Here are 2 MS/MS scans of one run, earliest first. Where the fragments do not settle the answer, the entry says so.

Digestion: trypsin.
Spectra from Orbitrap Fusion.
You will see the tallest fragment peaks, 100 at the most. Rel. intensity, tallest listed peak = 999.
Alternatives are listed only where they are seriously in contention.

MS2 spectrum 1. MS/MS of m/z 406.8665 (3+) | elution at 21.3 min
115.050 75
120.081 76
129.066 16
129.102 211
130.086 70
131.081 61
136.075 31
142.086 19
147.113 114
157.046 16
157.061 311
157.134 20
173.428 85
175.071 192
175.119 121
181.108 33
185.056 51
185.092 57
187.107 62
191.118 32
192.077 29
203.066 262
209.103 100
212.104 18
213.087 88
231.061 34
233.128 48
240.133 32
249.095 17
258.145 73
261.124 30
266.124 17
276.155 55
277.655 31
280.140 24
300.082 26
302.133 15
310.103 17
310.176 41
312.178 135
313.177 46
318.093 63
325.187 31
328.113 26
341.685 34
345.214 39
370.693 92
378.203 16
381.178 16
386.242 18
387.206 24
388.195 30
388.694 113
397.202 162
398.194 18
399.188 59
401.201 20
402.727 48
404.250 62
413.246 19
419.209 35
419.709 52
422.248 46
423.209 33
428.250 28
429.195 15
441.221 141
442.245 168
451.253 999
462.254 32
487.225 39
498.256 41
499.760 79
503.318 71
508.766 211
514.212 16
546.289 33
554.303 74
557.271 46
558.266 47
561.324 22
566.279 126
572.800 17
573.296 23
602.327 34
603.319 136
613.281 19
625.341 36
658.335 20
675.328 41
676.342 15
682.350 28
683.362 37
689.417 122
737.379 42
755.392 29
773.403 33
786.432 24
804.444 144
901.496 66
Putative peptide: SDDPDK(cm)VKEK
How sure: moderate
Measured neutral mass: 1217.578 Da
Ion assignments:
451.253 y7 2+
203.066 b2
508.766 y8 2+
129.102 y1-H2O
175.071 a2
442.245 y7-H2O 2+
804.444 y6
566.279 y9 2+
689.417 y5
147.113 y1
213.087 DP internal
499.760 y8-H2O 2+
258.145 y2-H2O
503.318 y4
130.086 y1-NH3
901.496 y7
318.093 b3
404.250 y3
399.188 PDK(cm) internal
185.092 DP-CO internal
276.155 y2
185.056 b2-H2O
402.727 y6 2+
557.271 y9-H2O 2+
498.256 PDK(cm)V internal
345.214 y5 2+
231.061 DD internal
755.392 PDK(cm)VKE internal
328.113 DDP internal
300.082 b3-H2O
786.432 y6-H2O
401.201 DK(cm)V internal
386.242 y3-H2O
514.212 DPDK(cm) internal
302.133 DK(cm) internal

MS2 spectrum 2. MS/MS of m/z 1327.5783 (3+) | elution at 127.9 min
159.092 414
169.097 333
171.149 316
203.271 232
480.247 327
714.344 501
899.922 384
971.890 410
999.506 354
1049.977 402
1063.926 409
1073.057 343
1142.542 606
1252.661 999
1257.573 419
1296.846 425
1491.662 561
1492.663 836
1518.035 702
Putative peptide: VVAAEM(ox)LDRDRYDDDEDNWYYADGSGNIYAGEFK at M+2
How sure: weak
Measured neutral mass: 3979.713 Da (M+2 peak)
Ion assignments:
1492.663 y14 iso1
1142.542 y11
1491.662 y14
714.344 y6
1257.573 y12
159.092 Imm-W
480.247 y4
171.149 a2